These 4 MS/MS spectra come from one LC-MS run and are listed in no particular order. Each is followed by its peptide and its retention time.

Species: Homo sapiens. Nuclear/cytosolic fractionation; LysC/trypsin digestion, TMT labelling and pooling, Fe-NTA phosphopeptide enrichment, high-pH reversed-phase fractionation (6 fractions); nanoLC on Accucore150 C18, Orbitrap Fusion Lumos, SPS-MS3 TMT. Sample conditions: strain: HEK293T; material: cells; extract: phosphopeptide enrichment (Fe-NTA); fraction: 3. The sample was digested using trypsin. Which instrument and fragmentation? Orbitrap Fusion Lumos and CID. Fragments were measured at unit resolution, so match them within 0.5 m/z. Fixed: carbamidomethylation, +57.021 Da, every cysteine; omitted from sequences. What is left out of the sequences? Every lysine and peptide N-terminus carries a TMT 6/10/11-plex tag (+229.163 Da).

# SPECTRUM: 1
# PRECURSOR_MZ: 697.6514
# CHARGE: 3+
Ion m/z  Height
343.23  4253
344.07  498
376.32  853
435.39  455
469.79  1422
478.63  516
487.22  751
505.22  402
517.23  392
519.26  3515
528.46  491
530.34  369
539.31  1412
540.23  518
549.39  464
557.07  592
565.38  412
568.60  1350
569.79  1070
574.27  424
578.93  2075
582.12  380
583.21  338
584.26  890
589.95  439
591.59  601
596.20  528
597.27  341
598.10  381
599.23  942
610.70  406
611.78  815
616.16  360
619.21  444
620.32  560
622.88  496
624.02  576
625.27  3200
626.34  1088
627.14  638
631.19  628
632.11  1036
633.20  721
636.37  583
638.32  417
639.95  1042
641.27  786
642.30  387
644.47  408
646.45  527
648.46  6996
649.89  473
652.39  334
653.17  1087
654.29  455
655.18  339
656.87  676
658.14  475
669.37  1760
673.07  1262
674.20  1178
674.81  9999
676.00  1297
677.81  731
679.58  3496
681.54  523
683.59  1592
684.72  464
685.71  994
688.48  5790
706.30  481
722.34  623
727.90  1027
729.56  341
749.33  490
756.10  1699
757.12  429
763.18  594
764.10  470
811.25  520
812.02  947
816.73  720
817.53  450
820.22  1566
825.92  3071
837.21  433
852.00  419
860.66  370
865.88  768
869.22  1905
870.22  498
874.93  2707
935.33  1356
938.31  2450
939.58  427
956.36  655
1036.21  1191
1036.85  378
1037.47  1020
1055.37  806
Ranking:
  S[+79.9663]MEVLSVTDGGS[+79.9663]PVPAR (90%)
Assignments: y3 = 343.23, y5 = 539.31, y5 isotope = 540.23, y11++ = 568.60, b8++ = 578.93, y12++ = 611.78, b4-H3PO4 = 658.14, y6 = 706.30, b12-H3PO4++ = 727.90, b4 = 756.10, b4 isotope = 757.12, y7 = 763.18, y8 = 820.22, b5 = 869.22, b5 isotope = 870.22, b14++ = 874.93, y9 = 935.33, b6-H2O or y10-H3PO4 = 938.31, b6 = 956.36, y10 = 1036.21, y11-H3PO4 or b7-H2O = 1037.47, b7 = 1055.37
RT (min): 78.4

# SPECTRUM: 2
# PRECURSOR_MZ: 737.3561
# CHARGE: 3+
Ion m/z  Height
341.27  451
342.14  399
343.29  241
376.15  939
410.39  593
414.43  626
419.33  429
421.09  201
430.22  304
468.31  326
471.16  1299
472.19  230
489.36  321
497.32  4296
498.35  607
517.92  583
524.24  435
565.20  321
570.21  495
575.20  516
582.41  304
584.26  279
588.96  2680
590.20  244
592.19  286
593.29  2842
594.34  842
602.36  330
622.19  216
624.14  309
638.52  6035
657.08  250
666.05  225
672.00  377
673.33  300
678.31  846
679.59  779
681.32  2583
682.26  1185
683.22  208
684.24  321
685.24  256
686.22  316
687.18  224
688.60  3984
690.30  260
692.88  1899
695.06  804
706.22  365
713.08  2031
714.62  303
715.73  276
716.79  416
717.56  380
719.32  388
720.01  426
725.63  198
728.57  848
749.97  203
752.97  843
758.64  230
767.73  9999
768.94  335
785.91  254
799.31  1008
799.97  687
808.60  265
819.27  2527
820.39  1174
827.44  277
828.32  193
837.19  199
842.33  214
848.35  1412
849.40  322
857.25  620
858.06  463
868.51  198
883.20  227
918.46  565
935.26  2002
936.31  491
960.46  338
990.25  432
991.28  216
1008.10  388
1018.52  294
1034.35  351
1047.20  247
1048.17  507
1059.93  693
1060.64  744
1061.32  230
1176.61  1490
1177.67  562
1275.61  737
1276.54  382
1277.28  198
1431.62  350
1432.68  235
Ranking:
  ISYIPDEEVSS[+79.9663]PSPPQR (98%)
Assignments: y7-H3PO4++ = 376.15, y8-H3PO4++ = 419.33, b2 = 430.22, y8++ = 468.31, y4 = 497.32, y4 isotope = 498.35, y10++ = 582.41, y5 = 584.26, b8++ = 588.96, b3 = 593.29, b3 isotope = 594.34, b9++ = 638.52, a4 = 678.31, y6 = 681.32, y6 isotope = 682.26, y13++ = 752.97, y7 = 848.35, y7 isotope = 849.40, b6 = 918.46, y8 = 935.26, y8 isotope = 936.31, y9 = 1034.35, b8 = 1176.61, b8 isotope = 1177.67, b9 = 1275.61, b9 isotope = 1276.54, b11-H3PO4 = 1431.62, b11-H3PO4 isotope = 1432.68
RT (min): 70.1

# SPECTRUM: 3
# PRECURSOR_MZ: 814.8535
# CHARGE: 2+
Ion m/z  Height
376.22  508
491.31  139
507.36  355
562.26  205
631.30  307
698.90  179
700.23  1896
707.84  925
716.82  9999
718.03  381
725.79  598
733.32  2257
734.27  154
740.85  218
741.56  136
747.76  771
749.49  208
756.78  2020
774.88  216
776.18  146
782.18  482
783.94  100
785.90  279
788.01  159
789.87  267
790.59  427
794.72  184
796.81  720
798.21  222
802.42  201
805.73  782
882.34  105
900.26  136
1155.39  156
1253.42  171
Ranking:
  SSSAS[+79.9663]S[+79.9663]PEMK (95%)
Assignments: y2 = 507.36, b4 = 562.26, b5-H3PO4 = 631.30, y4 = 733.32, y4 isotope = 734.27, b6-H3PO4 = 798.21, y5-H3PO4 = 802.42, prec-H2O++ = 805.73, b9-H3PO4 = 1155.39, b9 = 1253.42
RT (min): 13.5

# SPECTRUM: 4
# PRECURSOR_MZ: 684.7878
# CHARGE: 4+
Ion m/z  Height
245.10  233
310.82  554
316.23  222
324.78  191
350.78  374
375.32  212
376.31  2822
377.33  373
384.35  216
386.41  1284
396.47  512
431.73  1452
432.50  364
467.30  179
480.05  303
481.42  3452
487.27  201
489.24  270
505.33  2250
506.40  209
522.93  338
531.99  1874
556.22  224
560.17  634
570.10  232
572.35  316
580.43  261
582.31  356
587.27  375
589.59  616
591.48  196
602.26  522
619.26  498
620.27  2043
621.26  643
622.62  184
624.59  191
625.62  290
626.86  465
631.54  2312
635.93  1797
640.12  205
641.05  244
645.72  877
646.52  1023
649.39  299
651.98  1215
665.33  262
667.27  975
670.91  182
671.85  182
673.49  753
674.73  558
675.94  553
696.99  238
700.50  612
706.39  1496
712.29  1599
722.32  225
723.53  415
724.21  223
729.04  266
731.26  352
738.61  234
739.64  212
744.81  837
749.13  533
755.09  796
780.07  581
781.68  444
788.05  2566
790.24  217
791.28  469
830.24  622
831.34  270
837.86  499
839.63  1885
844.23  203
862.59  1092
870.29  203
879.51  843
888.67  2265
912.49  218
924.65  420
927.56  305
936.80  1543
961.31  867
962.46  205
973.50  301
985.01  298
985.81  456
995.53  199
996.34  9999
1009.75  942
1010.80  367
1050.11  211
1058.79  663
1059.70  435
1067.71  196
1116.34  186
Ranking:
  TSAAACAVTDLS[+79.9663]DDS[+79.9663]DFDEK (98%)
Assignments: y1 = 376.31, y1 isotope = 377.33, b7++ = 431.73, b8++ = 481.42, b3 = 489.24, y2 = 505.33, y2 isotope = 506.40, b9++ = 531.99, y3 = 620.27, y3 isotope = 621.26, b5 = 631.54, b11++ = 645.72, b6 = 791.28, y12-H3PO4++ = 839.63, b7 = 862.59, y12++ = 888.67, b16-H3PO4++ = 936.80, b8 = 961.31, b8 isotope = 962.46, b17-H3PO4++ = 1009.75
RT (min): 71.9